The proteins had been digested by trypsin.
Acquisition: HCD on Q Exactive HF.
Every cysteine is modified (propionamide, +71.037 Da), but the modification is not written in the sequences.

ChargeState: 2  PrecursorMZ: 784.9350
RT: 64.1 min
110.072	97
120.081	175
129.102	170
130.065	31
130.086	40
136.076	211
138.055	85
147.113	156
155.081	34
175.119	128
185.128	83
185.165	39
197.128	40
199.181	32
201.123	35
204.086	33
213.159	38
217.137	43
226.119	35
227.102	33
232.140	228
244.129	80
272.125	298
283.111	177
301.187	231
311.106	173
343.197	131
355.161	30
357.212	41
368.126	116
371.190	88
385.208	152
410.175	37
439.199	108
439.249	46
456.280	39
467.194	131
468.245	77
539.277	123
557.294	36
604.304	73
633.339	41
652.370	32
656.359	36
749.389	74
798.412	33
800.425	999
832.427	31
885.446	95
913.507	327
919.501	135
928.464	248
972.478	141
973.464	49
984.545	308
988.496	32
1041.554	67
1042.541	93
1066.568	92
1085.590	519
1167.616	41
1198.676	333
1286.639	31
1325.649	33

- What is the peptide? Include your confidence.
  VN[+0.9840]GVLTALPVSVADGR
Posterior probability: 98%

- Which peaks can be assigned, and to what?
  - y1, 175.12
- y2, 232.14
- y6, 604.30
- y8, 800.43
- y9, 913.51
- y10, 984.55
- y11, 1085.59
- y12, 1198.68
- b3, 272.13
- b4, 371.19
- b7, 656.36
- a3, 244.13
- a4, 343.20
- internal-AL, 185.13
- internal-VL-CO, 185.17
- internal-PV, 197.13
- internal-VL, 213.16
- internal-VSVA, 357.21
- internal-N[+0.9840]GVL, 385.21

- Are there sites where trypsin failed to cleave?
  None were missed.